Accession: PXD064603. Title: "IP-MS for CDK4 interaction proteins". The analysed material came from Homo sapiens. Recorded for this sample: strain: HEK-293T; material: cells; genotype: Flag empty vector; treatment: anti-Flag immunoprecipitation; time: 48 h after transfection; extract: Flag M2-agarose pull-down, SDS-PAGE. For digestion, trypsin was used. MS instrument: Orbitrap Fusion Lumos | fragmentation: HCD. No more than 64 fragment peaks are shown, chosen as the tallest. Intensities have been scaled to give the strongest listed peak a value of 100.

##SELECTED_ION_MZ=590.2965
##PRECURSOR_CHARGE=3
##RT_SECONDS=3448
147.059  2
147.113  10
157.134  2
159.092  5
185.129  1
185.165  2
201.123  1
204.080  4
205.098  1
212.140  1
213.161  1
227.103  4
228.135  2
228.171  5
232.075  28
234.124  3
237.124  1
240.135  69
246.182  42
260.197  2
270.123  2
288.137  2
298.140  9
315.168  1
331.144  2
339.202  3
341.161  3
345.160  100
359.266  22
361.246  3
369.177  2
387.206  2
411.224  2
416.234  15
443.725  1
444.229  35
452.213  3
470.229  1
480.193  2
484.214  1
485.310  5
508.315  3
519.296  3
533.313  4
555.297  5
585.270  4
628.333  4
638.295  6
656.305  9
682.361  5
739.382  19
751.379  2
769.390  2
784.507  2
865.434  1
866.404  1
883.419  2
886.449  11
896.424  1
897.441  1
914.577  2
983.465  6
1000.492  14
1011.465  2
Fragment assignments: y1 (147.113); y2 (260.197); y3 (361.246); y4 (508.315); y5 (682.361); y6 (739.382); y7 (886.449); y7^2 (443.725); y8 (1000.492); b2 (288.137); b5 (585.270); b6 (656.305); b7 (769.390); y8-NH3 (983.465); b2-H2O (270.123); b3-H2O (341.161); b6-H2O (638.295); b7-H2O (751.379); b8-H2O (865.434); b8-NH3 (866.404); APE internal (298.140); APEA internal (369.177); PEAI internal (411.224); GC(+71.04)FT internal (480.193); imm W (159.092)
Proposed peptide: WTAPEAINFGC(+71.04)FTIK, probability 90%
Chemical formula: C83H121N19O22S | Backbone bonds with an ion: 11 of 14 | Organism: Homo sapiens | Precursor neutral mass: 1767.868 Da | Order not fixed by the main ion series: W1-T2, A3-E5